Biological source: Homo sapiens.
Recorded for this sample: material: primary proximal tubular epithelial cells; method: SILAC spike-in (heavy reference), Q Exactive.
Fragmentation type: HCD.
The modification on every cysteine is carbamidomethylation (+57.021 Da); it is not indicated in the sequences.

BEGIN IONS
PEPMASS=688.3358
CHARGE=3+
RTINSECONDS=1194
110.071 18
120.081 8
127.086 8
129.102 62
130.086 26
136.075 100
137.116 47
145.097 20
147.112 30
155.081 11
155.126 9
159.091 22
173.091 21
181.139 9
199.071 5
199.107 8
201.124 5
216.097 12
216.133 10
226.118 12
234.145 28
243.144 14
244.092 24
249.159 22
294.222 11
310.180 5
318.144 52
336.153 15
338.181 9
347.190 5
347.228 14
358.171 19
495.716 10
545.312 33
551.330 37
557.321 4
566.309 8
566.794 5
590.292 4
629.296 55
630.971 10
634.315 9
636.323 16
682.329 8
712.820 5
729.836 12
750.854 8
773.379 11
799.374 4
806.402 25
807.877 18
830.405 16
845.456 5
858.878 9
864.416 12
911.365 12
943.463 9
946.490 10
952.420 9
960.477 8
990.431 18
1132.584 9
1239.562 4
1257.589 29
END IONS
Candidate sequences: {"ATYINKDPGLCGHSSDISK": "99%"}
Modified residues: only the fixed ones | Error: +3.2 ppm | Intensity explained: 65% | Bond coverage: 13 of 18 | Species: Homo sapiens
Matched peaks: 147.112: y1, 234.145: y2, 347.228: y3, 636.323: y6, 773.379: y7, 830.405: y8, 990.431: y9, 495.716: y9²⁺, 1257.589: y12, 629.296: y12²⁺, 750.854: y14²⁺, 807.877: y15²⁺, 864.416: y16²⁺, 630.971: y17³⁺, 173.091: b2, 336.153: b3, 806.402: b7, 960.477: b9, 858.878: b16²⁺, 129.102: y1-H2O, 130.086: y1-NH3, 216.133: y2-H2O, 1239.562: y12-H2O, 799.374: y15-NH3²⁺, 155.081: b2-H2O, 318.144: b3-H2O, 943.463: b9-NH3, 145.097: a2, 682.329: precursor-H2O³⁺, 201.124: IS internal, 243.144: NK internal, 358.171: NKD internal, 110.071: imm. H, 136.075: imm. Y